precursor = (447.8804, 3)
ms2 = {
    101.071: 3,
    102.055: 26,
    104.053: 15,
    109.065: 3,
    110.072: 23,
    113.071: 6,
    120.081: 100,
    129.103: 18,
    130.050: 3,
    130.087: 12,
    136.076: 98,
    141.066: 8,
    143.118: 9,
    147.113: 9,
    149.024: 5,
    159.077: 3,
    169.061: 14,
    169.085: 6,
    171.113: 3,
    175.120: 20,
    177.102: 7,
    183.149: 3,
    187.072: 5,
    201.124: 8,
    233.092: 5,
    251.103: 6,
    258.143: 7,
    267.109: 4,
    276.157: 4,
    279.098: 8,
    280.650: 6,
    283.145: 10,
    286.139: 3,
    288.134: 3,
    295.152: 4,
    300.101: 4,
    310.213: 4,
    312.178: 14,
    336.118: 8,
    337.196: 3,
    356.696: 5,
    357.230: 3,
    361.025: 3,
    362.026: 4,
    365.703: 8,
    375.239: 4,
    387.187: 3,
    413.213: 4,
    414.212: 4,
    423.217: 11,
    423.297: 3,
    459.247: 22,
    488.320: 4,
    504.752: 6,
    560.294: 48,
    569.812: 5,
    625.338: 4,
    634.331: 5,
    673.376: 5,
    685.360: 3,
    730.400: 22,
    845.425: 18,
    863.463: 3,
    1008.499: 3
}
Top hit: EGFYDGLTFHR
Confidence in the match: high
Alternatives: nothing close
Mass error: +3.3 ppm; Taxon: Anaerostipes caccae
Matched peaks:
102.055,a1
110.072,Imm-H
120.081,Imm-F
136.076,Imm-Y
143.118,internal-GL-28
159.077,a2
169.061,b2-18
171.113,internal-GL
175.120,y1
187.072,b2
251.103,internal-YD-28
279.098,internal-YD
280.650,y4(2+)
286.139,internal-DGL
295.152,y2-17
312.178,y2
336.118,internal-YDG
337.196,y5(2+)
356.696,y6-18(2+)
365.703,y6(2+)
387.187,internal-DGLT
414.212,y7-18(2+)
423.217,y7(2+)
459.247,y3
504.752,y8(2+)
560.294,y4
673.376,y5
730.400,y6
845.425,y7
1008.499,y8

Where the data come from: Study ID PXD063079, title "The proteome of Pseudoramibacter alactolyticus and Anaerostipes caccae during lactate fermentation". Species in the dataset: Anaerostipes caccae and Pseudoramibacter alactolyticus. Sample details: material: cells; time: mid-exponential phase. Cleavage enzyme: trypsin. Instrument and fragmentation method: Q Exactive, HCD.